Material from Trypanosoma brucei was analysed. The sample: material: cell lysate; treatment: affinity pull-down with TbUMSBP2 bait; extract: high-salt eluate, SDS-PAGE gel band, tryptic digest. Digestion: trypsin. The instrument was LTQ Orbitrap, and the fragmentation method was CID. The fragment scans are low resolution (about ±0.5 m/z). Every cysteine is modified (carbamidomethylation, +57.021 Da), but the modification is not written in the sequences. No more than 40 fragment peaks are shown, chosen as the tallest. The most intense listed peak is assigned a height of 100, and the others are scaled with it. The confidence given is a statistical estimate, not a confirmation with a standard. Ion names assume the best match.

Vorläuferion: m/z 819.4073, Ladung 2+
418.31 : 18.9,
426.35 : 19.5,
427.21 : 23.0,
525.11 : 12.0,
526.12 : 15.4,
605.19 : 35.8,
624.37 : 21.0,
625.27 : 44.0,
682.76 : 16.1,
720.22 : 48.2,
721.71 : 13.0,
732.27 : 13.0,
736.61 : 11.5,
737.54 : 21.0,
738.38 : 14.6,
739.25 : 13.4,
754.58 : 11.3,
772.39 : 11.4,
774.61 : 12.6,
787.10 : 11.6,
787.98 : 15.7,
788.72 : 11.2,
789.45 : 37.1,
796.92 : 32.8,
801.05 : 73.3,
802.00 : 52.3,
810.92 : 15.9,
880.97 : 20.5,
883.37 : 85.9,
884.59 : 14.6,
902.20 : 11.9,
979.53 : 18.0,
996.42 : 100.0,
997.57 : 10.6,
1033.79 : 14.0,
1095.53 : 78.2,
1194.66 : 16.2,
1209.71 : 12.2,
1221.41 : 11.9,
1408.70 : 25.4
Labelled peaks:
- y5, 605.19
- y6, 720.22
- y7, 883.37
- y8, 996.42
- y9, 1095.53
- y10, 1194.66
- y12, 1408.70
- b4-NH3, 427.21
- b5-H2O, 525.11
- b5-NH3, 526.12
- b6-H2O, 624.37
- b6-NH3, 625.27
- y8 isotope, 997.57
Ranking:
  QTVDVVLYDETNNK [99%]
PTMs: none
Error: +3.4 ppm
Cleavages seen: 7 of 13
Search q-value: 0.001
Protein: Argonaute-like protein (Tb10.406.0020, Q389P5)
Protein's organism: Trypanosoma brucei